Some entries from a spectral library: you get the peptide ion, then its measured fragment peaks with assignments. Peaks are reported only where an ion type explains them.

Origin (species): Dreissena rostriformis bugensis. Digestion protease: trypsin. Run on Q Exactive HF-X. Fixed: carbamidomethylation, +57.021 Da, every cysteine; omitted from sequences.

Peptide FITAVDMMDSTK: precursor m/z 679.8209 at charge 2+
-----
	104.053	0.14 Imm-M
	120.081	0.81 Imm-F
	129.102	0.28 y1-H2O
	130.086	0.09 y1-NH3
	145.097	0.11 int(TA-CO)
	147.112	0.11 y1
	155.081	0.07 int(TA-H2O)
	173.092	0.14 int(TA)
	187.107	0.20 int(VD-CO)
	187.144	0.09 int(IT-CO)
	189.087	0.06 int(ST)
	197.129	0.07 int(IT-H2O)
	215.103	0.23 int(VD)
	215.139	0.08 int(IT)
	233.165	1.00 a2
	261.159	0.30 b2
	335.192	0.13 y3
	344.197	0.12 b3-H2O
	387.186	0.07 int(TAVD)
	415.234	0.07 b4-H2O
	450.219	0.12 y4
	581.259	0.14 y5
	712.297	0.23 y6
	827.328	0.31 y7
	926.399	0.28 y8
	997.433	0.19 y9
	1080.462	0.06 y10-H2O
	1098.480	0.50 y10
-----
Reliability: 99%

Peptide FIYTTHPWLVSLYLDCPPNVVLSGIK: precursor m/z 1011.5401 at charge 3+
-----
	120.081	0.30 Imm-F
	129.102	0.16 y1-H2O
	133.043	0.16 Imm-C(cam)
	136.076	0.58 Imm-Y
	147.112	0.15 y1
	159.091	0.09 Imm-W
	173.128	0.10 int(SL-CO)
	201.124	0.07 int(SL)
	212.103	0.06 int(PN)
	233.165	0.29 a2
	249.160	0.11 int(IY-CO)
	261.160	0.22 b2
	277.154	0.09 int(IY)
	392.179	0.13 int(YLD)
	404.251	0.14 y4
	463.786	0.09 y9^2
	507.291	0.17 int(PPNVV)
	512.312	0.78 y10^2
	517.333	0.20 y5
	580.306	0.07 b9^2
	592.322	0.11 y11^2
	616.404	0.12 y6
	620.374	0.10 int(PPNVVL)
	664.345	0.20 b11-H2O^2
	715.458	0.09 y7
	720.892	0.07 b12-H2O^2
	745.364	0.11 b6-H2O
	763.371	0.15 b6
	926.564	0.36 y9
	1023.620	1.00 y10
	1046.511	0.08 b8
	1159.584	0.22 b9
	1183.643	0.25 y11
	1258.665	0.30 b10
	1298.677	0.30 y12
	1327.677	0.20 b11-H2O
	1411.745	0.08 y13
	1458.761	0.11 b12
	1621.846	0.13 b13
-----
Reliability: 99%

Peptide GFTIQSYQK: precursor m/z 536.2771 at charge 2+
-----
	101.071	0.16 Imm-Q
	120.081	0.57 Imm-F
	129.102	1.00 y1-H2O
	130.086	0.20 y1-NH3
	136.076	0.52 Imm-Y
	147.113	0.36 y1
	177.102	0.84 a2
	187.087	0.08 b2-H2O
	187.144	0.33 int(TI-CO)
	197.129	0.17 int(TI-H2O)
	205.097	0.34 b2
	215.139	0.08 int(TI)
	223.108	0.07 int(SY-CO)
	251.103	0.49 int(SY)
	257.161	0.12 y2-H2O
	258.146	0.43 y2-NH3
	275.171	0.13 y2
	288.134	0.21 b3-H2O
	292.129	0.07 int(YQ)
	306.145	0.21 b3
	421.207	0.11 y3-NH3
	438.235	0.12 y3
	508.239	0.17 y4-NH3
	525.266	0.34 y4
	635.311	0.15 y5-H2O
	636.301	0.29 y5-NH3
	653.324	0.36 y5
	766.409	0.22 y6
	867.457	0.25 y7
-----
Reliability: 99%

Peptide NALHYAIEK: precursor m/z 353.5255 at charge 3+
-----
	102.055	0.17 Imm-E
	110.072	0.75 Imm-H
	129.102	1.00 y1-H2O
	130.087	0.57 y1-NH3
	136.076	0.88 Imm-Y
	147.113	0.73 y1
	157.134	0.12 int(AL-CO)
	158.092	0.18 a2
	185.128	0.07 int(AL)
	215.139	0.09 int(IE-CO)
	235.107	0.09 int(YA)
	243.134	0.09 int(IE)
	251.150	0.31 int(LH)
	258.146	0.65 y2-H2O
	273.134	0.08 int(HY-CO)
	276.156	0.39 y2
	301.129	0.14 int(HY)
	372.167	0.10 int(HYA)
	380.703	0.50 y6^2
	389.240	0.29 y3
	437.246	0.13 y7^2
	460.277	0.20 y4
	485.251	0.17 int(ALHY)
	623.339	0.27 y5
	760.396	0.08 y6
-----
Reliability: 99%

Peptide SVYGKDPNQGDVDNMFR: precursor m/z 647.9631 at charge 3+
-----
	120.081	0.07 Imm-F
	136.076	0.35 Imm-Y
	159.113	1.00 a2
	175.119	0.12 y1
	187.108	0.21 b2
	301.152	0.07 int(GKD)
	322.187	0.05 y2
	349.186	0.05 int(YGK)
	464.214	0.27 int(YGKD)
	567.271	0.20 y4
	682.296	0.18 y5
	781.366	0.20 y6
	844.388	0.06 b8-NH3
	878.386	0.06 y15^2
	896.391	0.09 y7
	953.421	0.18 y8
	1064.443	0.06 y9-NH3
	1081.469	0.05 y9
	1275.540	0.05 y11-NH3
	1292.568	0.28 y11
-----
Reliability: 99%

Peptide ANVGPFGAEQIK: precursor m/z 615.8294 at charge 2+
-----
	101.071	0.13 Imm-Q
	102.055	0.08 Imm-E
	120.081	0.38 Imm-F
	129.102	0.54 y1-H2O
	130.087	0.19 y1-NH3
	147.113	0.39 y1
	158.093	0.09 a2
	169.061	0.19 b2-NH3
	186.087	1.00 b2
	258.109	0.10 int(GAE)
	260.196	0.12 y2
	268.130	0.08 b3-NH3
	285.156	0.09 b3
	445.244	0.20 y8^2
	517.296	0.10 y4
	630.287	0.08 int(PFGAEQ)
	645.356	0.39 y6
	792.425	0.19 y7
	889.477	0.37 y8
	946.500	0.56 y9
-----
Reliability: 99%